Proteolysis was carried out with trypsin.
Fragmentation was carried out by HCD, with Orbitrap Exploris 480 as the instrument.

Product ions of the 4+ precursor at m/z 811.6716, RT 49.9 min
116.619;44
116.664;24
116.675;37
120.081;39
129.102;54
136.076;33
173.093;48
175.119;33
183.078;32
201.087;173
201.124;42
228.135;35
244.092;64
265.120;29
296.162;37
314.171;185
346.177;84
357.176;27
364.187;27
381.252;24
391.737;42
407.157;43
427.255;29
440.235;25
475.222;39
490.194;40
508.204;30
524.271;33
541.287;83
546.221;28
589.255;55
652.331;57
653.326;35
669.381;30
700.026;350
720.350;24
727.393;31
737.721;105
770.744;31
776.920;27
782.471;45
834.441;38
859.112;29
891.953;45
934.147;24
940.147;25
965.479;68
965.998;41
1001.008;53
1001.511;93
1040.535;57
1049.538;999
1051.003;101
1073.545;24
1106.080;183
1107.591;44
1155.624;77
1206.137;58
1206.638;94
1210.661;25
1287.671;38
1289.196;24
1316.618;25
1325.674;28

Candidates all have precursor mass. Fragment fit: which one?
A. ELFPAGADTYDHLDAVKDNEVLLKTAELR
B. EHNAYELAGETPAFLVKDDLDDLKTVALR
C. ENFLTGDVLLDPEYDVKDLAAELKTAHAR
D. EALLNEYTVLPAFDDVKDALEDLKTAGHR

Select D (EALLNEYTVLPAFDDVKDALEDLKTAGHR). The matched b and y ions number 1 for A, 2 for B, 2 for C and 25 for D.

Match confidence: confident, 99%
Fragment assignments: 1049.538 = y19²⁺, 700.026 = y19³⁺, 314.171 = b3, 1106.080 = y20²⁺, 201.087 = b2, 737.721 = y20³⁺, 1206.638 = y22²⁺ 13C, 1001.511 = y18²⁺ 13C, 346.177 = internal YTV-H2O, 541.287 = y5, 1155.624 = y21²⁺, 965.479 = y17²⁺, 244.092 = internal NE, 1206.137 = y22²⁺, 652.331 = b6-H2O, 1040.535 = y19-H2O²⁺, 1001.008 = y18²⁺, 173.093 = a2, 782.471 = y7, 891.953 = y16²⁺, 407.157 = internal NEY, 201.124 = internal TV, 391.737 = y7²⁺, 120.081 = Imm-F, 834.441 = y15²⁺, 1287.671 = y23²⁺, 296.162 = b3-H2O, 228.135 = internal LN, 653.326 = b6-NH3, 524.271 = b5-NH3, 136.076 = Imm-Y, 175.119 = y1, 183.078 = b2-H2O, 727.393 = y13²⁺, 770.744 = y21³⁺, 669.381 = y6, 508.204 = internal NEYT, 265.120 = internal YT, 427.255 = b4, 1325.674 = y12, 546.221 = internal PAFDD, 776.920 = y14²⁺, 357.176 = internal LNE, 364.187 = internal YTV, 440.235 = y4, 1210.661 = y11, 381.252 = internal VLPA